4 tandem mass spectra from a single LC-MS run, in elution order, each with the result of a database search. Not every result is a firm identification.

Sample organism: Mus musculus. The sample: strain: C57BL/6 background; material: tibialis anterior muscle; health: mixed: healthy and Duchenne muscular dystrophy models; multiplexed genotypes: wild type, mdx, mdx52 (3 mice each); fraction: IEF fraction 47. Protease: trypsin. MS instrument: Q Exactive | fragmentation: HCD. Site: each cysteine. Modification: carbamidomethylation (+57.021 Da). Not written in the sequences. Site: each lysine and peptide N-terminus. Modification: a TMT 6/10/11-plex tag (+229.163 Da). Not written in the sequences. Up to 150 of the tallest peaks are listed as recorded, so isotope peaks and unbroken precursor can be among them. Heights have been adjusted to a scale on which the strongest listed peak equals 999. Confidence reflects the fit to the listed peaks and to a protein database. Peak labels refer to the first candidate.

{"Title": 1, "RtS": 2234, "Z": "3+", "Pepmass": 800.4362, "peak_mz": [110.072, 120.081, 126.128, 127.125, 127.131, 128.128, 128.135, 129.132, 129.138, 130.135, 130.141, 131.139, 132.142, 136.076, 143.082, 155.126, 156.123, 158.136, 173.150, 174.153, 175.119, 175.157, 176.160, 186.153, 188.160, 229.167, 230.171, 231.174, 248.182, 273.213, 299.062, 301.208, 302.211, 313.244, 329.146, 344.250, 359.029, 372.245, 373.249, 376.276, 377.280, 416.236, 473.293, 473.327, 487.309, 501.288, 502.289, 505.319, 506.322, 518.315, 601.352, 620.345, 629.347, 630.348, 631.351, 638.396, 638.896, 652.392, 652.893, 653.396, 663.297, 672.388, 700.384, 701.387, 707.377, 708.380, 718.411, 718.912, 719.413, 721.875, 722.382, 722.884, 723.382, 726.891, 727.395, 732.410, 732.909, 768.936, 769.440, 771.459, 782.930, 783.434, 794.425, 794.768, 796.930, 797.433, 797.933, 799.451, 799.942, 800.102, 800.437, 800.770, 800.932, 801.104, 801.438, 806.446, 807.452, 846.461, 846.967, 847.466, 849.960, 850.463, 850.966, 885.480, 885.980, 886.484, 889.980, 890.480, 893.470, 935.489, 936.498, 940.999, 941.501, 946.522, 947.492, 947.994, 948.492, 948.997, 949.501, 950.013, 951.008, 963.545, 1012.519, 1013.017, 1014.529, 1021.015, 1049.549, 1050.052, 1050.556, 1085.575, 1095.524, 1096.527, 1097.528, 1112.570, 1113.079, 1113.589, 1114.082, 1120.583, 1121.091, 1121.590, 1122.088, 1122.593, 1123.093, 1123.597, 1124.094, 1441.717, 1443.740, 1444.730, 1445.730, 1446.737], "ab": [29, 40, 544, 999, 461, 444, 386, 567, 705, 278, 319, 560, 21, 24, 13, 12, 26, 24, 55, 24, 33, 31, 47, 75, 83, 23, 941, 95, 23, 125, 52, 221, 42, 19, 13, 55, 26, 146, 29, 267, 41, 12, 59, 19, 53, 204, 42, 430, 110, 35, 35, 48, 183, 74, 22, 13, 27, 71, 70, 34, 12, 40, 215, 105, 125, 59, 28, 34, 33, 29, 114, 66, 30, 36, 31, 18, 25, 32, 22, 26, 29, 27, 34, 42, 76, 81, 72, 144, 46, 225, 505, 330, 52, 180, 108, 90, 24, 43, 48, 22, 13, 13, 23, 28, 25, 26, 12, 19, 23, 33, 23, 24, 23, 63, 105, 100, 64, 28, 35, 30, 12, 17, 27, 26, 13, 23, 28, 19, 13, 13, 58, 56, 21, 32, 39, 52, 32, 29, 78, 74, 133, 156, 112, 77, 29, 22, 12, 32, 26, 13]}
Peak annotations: y1 (376.276), y2 (505.319), y3 (620.345), y4 (707.377), y5 (806.446), y6 (935.489), y7 (1095.524), y8^2 (726.891), y10^2 (849.960), y11^2 (885.480), y14^2 (1049.549), b1 (301.208), b2 (372.245), b3 (501.288), b4 (629.347), b5 (700.384), b7 (946.522), b8^2 (652.392), b9^2 (732.410), b10^2 (796.930), b11^2 (846.461), b12^2 (889.980), b13^2 (947.492), y2-18 (487.309), y12-17^2 (940.999), a1 (273.213), a2 (344.250), a3 (473.293), a4 (601.352), a5 (672.388), precursor-17^3 (794.425), precursor^3 (800.102), internal AEQ (329.146), imm(F) (120.081), whole tag (230.171), reporter ion (126.128), reporter ion (127.125), reporter ion (127.131), reporter ion (128.128), reporter ion (128.135), reporter ion (129.132), reporter ion (129.138), reporter ion (130.135), reporter ion (130.141), reporter ion (131.139), reporter ion+i (132.142), whole tag+i (231.174), b1+i (302.211), b2+i (373.249), y1+i (377.280), b3+i (502.289), y2+i (506.322), b4+i (630.348), b4+2i (631.351), b8^2+i (652.893), b8^2+2i (653.396), b5+i (701.387), y4+i (708.380), y8^2+i (727.395), b9^2+i (732.909), b10^2+i (797.433), b10^2+2i (797.933), precursor^3+i (800.437), precursor^3+2i (800.770), precursor^3+3i (801.104), y5+i (807.452), b11^2+i (846.967), b11^2+2i (847.466), y10^2+i (850.463), y10^2+2i (850.966), y11^2+i (885.980), y11^2+2i (886.484), b12^2+i (890.480), y6+i (936.498), y12-17^2+i (941.501), b13^2+i (947.994), b13^2+2i (948.492), b13^2+3i (948.997), y14^2+i (1050.052), y14^2+2i (1050.556), y7+i (1096.527), y7+2i (1097.528)
Assignment: AAEQAVFKCEVSDEK as its M+1 isotope - very high
Mods: only the fixed ones
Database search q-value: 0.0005

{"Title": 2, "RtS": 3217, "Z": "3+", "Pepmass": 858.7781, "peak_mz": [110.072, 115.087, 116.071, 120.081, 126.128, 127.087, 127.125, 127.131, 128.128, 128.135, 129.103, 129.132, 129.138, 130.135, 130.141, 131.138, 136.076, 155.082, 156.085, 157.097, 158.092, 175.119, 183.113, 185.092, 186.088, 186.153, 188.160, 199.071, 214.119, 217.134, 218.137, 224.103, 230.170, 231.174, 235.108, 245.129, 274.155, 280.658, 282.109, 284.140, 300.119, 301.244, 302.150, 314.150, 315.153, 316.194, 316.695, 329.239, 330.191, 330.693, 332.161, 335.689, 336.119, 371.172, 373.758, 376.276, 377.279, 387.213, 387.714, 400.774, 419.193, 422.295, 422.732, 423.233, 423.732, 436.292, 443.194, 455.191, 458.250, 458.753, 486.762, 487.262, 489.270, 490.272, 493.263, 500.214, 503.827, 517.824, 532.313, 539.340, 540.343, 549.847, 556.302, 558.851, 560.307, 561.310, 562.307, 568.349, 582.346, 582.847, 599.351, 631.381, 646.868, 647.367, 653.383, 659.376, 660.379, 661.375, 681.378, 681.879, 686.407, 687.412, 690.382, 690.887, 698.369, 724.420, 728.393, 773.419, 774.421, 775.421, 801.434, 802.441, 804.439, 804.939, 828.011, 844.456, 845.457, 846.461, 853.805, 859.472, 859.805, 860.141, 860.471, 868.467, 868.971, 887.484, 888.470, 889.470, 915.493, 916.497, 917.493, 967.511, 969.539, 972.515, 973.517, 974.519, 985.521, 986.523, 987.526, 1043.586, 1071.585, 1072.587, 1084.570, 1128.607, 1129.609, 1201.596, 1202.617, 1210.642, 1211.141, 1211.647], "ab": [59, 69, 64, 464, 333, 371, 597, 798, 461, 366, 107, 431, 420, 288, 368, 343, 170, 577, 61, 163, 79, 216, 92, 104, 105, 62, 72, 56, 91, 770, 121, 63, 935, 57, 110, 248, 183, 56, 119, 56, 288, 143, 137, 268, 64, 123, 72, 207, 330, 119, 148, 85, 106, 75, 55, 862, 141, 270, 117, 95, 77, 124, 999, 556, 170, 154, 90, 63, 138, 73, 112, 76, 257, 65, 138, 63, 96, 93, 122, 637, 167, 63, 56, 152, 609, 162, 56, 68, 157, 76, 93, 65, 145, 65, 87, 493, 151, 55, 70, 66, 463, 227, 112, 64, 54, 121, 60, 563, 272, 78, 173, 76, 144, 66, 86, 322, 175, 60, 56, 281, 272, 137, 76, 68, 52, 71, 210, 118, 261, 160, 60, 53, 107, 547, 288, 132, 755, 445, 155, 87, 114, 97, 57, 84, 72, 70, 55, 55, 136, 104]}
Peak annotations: y1 (376.276), y2 (539.340), y3 (686.407), y4 (801.434), y5 (888.470), y6 (985.521), y6^2 (493.263), y8 (1201.596), b1 (329.239), b2 (489.270), b3 (560.307), b4 (659.376), b5 (773.419), b6 (844.456), b7 (915.493), b8 (972.515), b9 (1071.585), b10 (1128.607), y6-18 (967.511), a1 (301.244), a3 (532.313), a4 (631.381), a9 (1043.586), internal GP-28 (127.087), internal GV-28 (129.103), internal GP (155.082), internal GV (157.097), internal NA-28 (158.092), internal PS (185.092), internal NA (186.088), internal VN (214.119), internal PF-28 (217.134), internal FS (235.108), internal PF (245.129), internal PSD-18 (282.109), internal PSD (300.119), internal GPF (302.150), internal PFS-18 (314.150), internal PFS (332.161), imm(F) (120.081), imm(Y) (136.076), whole tag (230.170), reporter ion (126.128), reporter ion (127.125), reporter ion (127.131), reporter ion (128.128), reporter ion (128.135), reporter ion (129.132), reporter ion (129.138), reporter ion (130.135), reporter ion (130.141), reporter ion (131.138), internal GP+i (156.085), internal PF-28+i (218.137), whole tag+i (231.174), internal PFS-18+i (315.153), y1+i (377.279), b2+i (490.272), y2+i (540.343), b3+i (561.310), b4+i (660.379), y3+i (687.412), b5+i (774.421), b5+2i (775.421), y4+i (802.441), b6+i (845.457), b6+2i (846.461), y5+i (889.470), b7+i (916.497), b7+2i (917.493), b8+i (973.517), b8+2i (974.519), y6+i (986.523), y6+2i (987.526), b9+i (1072.587), b10+i (1129.609)
Assignment: VCAVNAAGVGPFSEPSDFYK as its M+1 isotope - very high
Mods: only the fixed ones
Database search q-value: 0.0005

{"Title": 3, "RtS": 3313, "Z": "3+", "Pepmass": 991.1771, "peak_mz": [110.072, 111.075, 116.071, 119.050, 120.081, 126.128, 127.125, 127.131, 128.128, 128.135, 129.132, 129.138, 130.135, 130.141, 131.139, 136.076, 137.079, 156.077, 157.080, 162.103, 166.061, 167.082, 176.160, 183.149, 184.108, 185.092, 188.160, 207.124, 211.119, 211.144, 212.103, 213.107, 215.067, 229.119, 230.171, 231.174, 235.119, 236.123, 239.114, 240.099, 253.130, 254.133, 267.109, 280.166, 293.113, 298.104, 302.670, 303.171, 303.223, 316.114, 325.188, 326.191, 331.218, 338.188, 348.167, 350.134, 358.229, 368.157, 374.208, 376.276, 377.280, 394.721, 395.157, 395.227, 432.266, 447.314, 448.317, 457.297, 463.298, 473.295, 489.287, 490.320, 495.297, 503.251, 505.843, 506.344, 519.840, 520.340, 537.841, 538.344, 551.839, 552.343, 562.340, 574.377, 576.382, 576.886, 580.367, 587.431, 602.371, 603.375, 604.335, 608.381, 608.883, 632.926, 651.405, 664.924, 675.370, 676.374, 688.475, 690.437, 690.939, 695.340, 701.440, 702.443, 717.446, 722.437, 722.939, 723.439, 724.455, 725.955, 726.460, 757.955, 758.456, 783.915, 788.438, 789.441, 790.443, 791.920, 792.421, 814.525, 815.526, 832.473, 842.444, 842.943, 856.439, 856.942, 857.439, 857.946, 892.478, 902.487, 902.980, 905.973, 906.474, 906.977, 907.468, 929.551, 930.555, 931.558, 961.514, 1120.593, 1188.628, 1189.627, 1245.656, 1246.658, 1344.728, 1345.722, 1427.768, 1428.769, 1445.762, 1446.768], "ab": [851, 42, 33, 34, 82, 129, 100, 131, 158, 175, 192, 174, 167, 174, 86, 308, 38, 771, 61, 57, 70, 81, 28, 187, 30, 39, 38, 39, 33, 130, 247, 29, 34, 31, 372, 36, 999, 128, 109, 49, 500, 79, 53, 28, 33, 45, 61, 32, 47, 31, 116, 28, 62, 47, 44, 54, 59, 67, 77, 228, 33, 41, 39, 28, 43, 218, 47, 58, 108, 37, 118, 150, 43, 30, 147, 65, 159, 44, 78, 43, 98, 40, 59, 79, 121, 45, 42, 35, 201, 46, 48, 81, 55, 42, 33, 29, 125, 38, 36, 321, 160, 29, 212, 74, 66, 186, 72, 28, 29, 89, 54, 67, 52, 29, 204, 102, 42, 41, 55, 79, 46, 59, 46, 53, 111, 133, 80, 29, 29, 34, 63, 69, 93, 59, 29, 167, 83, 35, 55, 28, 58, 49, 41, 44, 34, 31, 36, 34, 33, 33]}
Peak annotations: y1 (376.276), y2 (447.314), y3 (562.340), y5 (788.438), y5^2 (394.721), b1 (358.229), b2 (457.297), b3 (604.335), b4 (675.370), b5-64 (724.455), b9-64 (1245.656), imm(F) (120.081), imm(Y) (136.076), whole tag (230.171), reporter ion (126.128), reporter ion (127.125), reporter ion (127.131), reporter ion (128.128), reporter ion (128.135), reporter ion (129.132), reporter ion (129.138), reporter ion (130.135), reporter ion (130.141), reporter ion (131.139), imm(Y)+i (137.079), whole tag+i (231.174), y1+i (377.280), y2+i (448.317), b4+i (676.374), y5+i (789.441), y5+2i (790.443), b9-64+i (1246.658)
Assignment: QVM(ox)ALCTYPNLLNSPSFPEDAK as its M+2 isotope - very low or QVM(ox)ALCTYPNLLN(deam)SPSFPEDAK as its M+1 isotope - very low or QVM(ox)ALCTYPN(deam)LLNSPSFPEDAK as its M+1 isotope - very low
Either deamidation, or the instrument picked a heavier isotope.

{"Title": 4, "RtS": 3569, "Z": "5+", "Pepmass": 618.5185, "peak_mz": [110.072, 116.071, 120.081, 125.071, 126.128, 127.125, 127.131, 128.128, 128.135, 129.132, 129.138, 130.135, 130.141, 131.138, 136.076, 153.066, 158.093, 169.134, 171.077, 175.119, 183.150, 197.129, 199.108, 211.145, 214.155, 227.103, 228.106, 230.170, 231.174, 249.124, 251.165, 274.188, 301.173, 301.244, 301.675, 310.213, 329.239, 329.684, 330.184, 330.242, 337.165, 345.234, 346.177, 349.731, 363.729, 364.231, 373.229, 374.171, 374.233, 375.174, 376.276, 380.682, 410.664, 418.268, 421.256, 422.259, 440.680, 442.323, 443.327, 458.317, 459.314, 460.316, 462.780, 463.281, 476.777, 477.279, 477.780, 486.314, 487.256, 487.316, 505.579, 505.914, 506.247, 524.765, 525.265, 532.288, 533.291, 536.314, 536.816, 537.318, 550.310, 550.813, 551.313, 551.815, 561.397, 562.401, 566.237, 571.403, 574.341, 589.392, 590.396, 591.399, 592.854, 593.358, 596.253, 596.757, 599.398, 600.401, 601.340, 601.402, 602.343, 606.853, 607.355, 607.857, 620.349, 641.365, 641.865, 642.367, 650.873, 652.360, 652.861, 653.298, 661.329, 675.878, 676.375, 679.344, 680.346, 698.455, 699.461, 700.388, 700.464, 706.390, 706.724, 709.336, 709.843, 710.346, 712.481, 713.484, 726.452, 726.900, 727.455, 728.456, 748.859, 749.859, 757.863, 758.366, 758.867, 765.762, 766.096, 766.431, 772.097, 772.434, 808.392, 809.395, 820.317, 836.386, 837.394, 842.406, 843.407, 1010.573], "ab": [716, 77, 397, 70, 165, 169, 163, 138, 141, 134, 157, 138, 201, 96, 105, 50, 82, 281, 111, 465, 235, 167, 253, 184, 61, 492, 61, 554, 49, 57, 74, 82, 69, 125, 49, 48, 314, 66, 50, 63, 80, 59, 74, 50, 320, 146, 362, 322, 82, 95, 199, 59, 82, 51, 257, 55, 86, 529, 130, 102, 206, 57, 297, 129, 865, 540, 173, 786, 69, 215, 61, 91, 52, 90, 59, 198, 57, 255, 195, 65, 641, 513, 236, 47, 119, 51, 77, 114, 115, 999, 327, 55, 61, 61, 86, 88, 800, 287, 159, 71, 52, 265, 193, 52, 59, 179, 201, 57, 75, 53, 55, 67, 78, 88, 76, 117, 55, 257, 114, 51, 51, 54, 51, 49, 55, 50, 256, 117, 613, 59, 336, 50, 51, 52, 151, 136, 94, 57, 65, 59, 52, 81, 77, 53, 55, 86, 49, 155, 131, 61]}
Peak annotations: y1 (175.119), y2 (274.188), y3 (421.256), y5 (679.344), y6 (842.406), y9^2 (596.253), y11^2 (709.336), y12^2 (757.863), b1 (329.239), b2 (442.323), b3 (589.392), b4 (726.452), b4^2 (363.729), b6^2 (476.777), b7^2 (550.310), b8^2 (606.853), y1-17 (158.093), y4-18 (532.288), y5-18 (661.329), y12-18^2 (748.859), b9-18^2 (641.365), a1 (301.244), a3 (561.397), a4 (698.455), internal PV-28 (169.134), internal PL-28 (183.150), internal PV (197.129), internal PE-28 (199.108), internal PL (211.145), internal PE (227.103), internal LPV (310.213), internal PEF (374.171), internal PEFL (487.256), imm(H) (110.072), imm(F) (120.081), imm(Y) (136.076), whole tag (230.170), reporter ion (126.128), reporter ion (127.125), reporter ion (127.131), reporter ion (128.128), reporter ion (128.135), reporter ion (129.132), reporter ion (129.138), reporter ion (130.135), reporter ion (130.141), reporter ion (131.138), internal PE+i (228.106), whole tag+i (231.174), b1+i (330.242), b4^2+i (364.231), internal PEF+i (375.174), y3+i (422.259), b2+i (443.327), b6^2+i (477.279), b6^2+2i (477.780), y4-18+i (533.291), b7^2+i (550.813), b7^2+2i (551.313), b7^2+3i (551.815), a3+i (562.401), b3+i (590.396), b3+2i (591.399), y9^2+i (596.757), b8^2+i (607.355), b8^2+2i (607.857), b9-18^2+i (641.865), b9-18^2+2i (642.367), y5+i (680.346), a4+i (699.461), a4+2i (700.464), y11^2+i (709.843), y11^2+2i (710.346), b4+i (727.455), b4+2i (728.456), y12^2+i (758.366), y12^2+2i (758.867), y6+i (843.407)
Assignment: VIFHPEFLSSTSPLLPVDYEEFVR and a calcium ion in place of two protons (+37.947 Da), position not fixed by the fragments - high